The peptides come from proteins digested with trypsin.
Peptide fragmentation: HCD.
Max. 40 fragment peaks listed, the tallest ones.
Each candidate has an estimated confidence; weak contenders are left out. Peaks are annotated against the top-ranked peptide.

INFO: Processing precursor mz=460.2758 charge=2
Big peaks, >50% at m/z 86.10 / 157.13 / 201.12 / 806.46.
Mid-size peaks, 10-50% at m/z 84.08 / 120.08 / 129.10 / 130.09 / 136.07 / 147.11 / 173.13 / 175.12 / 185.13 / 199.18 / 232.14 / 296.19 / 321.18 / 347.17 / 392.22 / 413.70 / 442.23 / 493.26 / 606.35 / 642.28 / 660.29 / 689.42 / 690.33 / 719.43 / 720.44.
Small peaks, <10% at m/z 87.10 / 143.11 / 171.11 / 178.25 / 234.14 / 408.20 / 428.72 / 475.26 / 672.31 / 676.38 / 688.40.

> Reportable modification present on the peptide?
Modifications to report: none.

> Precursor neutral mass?
918.537 Da [(m/z − 1.00728) × 2].

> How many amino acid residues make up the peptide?
9 residues long.

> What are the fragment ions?
y1 147.11, y2 234.14, y3 321.18, y4 392.22, y5 493.26, y6 606.35, y7 719.43, y8 806.46, b2 201.12, y1-H2O 129.10, y1-NH3 130.09, y5-H2O 475.26, b3-H2O 296.19, a2 173.13, Imm-K-NH3 84.08, Imm-L/I 86.10, Imm-L/I iso1 87.10

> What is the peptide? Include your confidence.
- ISLITASSK: very high

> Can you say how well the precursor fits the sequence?
Error -1.7 ppm vs. calculated m/z 460.2766.

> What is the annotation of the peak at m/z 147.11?
The peak at m/z 147.11 is assigned to y1, which represents the last residue (K), charge 1+.

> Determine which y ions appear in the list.
y1, y2, y3, y4, y5, y6, y7 and y8.